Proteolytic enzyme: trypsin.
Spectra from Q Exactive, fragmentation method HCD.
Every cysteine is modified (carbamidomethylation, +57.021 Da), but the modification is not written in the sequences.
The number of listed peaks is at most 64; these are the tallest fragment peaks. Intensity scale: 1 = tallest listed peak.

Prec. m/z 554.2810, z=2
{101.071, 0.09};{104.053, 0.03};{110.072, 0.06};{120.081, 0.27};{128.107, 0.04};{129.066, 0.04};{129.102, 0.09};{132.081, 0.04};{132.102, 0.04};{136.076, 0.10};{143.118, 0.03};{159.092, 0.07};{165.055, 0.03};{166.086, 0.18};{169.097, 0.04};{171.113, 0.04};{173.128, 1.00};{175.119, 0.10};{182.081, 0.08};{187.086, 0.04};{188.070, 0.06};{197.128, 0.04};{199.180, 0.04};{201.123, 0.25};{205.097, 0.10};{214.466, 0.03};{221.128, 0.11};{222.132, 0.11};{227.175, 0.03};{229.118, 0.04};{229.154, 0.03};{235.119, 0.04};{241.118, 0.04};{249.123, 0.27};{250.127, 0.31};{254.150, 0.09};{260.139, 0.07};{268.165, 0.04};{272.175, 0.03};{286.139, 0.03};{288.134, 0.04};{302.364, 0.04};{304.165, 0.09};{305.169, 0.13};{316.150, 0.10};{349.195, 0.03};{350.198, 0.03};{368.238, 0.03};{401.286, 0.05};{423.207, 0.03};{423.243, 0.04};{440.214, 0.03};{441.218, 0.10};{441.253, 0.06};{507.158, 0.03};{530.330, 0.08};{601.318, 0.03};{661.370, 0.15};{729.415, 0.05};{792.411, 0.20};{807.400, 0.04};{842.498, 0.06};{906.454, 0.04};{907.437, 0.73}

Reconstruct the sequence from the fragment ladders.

The precursor is at m/z 554.2810, its charge is 2+, and its neutral mass is 1106.547 Da.

The y ladder begins at 19.018 (water plus a proton) and is read from the C-terminus:
y1 175.119: +156.101 = R
y3 401.286: +226.167 = maybe L/I + L/I
y4 530.330: +129.044 = E
y5 661.370: +131.040 = M
y6 792.411: +131.041 = M
y7 907.437: +115.026 = maybe D
From the final y ion to the whole peptide (MH+): 200.12 = perhaps L/I + S, or T + V (order unknown)

Beginning at a proton (1.007), read the b ions from the N-terminus:
b2 201.123: +200.116 = perhaps L/I + S, or T + V (order unknown)
b3 316.150: +115.027 = maybe D

Putting the steps together: (200.116 Da)(115.027 Da)MME(226.167 Da)R. This is not a full sequence.

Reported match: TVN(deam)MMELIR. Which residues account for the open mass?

TV weighs 200.116, for the gap of 200.116.
N(deam) weighs 115.027, for the gap of 115.027.
LI weighs 226.168, for the gap of 226.167.
Whole peptide: calculated 1106.546 Da, measured 1106.547.

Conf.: 0.99
What each peak is:
104.053,imm. M
173.128,a2
175.119,y1
199.180,LI-CO internal
201.123,b2
227.175,LI internal
316.150,b3
401.286,y3
507.158,N(deam)MME internal
530.330,y4
661.370,y5
792.411,y6
907.437,y7